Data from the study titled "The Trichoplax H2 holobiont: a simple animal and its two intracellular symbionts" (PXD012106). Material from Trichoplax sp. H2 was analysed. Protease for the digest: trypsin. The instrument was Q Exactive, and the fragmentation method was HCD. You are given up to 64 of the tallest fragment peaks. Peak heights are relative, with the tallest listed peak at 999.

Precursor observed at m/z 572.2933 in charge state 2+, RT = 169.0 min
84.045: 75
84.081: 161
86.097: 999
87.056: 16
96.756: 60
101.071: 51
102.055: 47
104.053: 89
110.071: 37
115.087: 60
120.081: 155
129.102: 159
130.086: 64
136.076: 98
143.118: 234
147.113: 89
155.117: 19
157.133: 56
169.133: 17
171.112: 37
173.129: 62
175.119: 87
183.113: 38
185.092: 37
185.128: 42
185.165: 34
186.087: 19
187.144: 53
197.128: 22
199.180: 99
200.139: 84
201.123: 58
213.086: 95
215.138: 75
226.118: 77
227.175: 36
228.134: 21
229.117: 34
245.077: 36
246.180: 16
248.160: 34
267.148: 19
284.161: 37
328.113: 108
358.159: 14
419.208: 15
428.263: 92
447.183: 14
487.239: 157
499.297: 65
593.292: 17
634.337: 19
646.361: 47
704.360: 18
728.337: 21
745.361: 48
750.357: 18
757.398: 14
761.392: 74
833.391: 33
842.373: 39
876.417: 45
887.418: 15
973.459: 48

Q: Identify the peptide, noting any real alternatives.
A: GIPDDFAGPVR [confident]

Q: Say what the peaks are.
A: 86.097 immonium L/I; 120.081 immonium F; 143.118 a2; 169.133 internal-PV-CO; 171.112 b2; 175.119 y1; 185.092 internal-PD-CO; 197.128 internal-PV; 213.086 internal-PD; 226.118 internal-AGP; 328.113 internal-PDD; 428.263 y4; 487.239 y9(2+); 499.297 y5; 646.361 y6; 761.392 y7; 876.417 y8

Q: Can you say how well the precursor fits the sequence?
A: 0.0 ppm, based on a calculated m/z of 572.2933.

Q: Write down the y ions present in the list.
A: y1, y4, y5, y6, y7, y8 and y9.